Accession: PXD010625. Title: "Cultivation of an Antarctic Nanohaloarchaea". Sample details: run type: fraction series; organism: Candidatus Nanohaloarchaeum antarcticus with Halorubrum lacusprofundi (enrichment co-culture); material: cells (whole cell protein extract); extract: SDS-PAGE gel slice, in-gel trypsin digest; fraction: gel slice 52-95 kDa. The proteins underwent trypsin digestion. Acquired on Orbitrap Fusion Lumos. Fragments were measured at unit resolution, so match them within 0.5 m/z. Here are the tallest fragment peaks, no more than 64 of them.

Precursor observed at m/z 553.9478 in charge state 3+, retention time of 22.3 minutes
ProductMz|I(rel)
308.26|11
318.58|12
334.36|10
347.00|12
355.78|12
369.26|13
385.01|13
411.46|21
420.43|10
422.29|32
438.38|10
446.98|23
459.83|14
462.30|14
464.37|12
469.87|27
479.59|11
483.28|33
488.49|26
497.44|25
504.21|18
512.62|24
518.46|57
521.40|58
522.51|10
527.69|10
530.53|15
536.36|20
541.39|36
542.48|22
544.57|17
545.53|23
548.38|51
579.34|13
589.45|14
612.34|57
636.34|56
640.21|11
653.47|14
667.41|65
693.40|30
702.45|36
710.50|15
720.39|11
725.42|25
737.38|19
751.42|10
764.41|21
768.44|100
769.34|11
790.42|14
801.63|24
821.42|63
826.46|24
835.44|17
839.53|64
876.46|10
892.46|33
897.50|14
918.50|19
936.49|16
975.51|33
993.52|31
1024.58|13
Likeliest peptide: H(+57.02)AGVVDGQATIANGHR [speculative, 35%] / (+57.02)-HAGVVDGQATIANGHR [speculative, 30%]
The peaks do not settle the modification site.
Neutral mass: 1658.822 Da
Marked peaks (first sequence):
y6^2+	334.36
y3	369.26
b8^2+ or y8-18^2+	411.46
y8^2+	420.43
b4	422.29
b9^2+ or y13^3+	446.98
y4	483.28
b10^2+	497.44
b5	521.40
b5 M+1	522.51
parent-18^3+	548.38
b12^2+	589.45
b6	636.34
y6	667.41
b7	693.40
y7-17	751.42
y7	768.44
y7 M+1	769.34
b8	821.42
y8	839.53
b9	892.46
b10-18	975.51
b10	993.52
y10	1024.58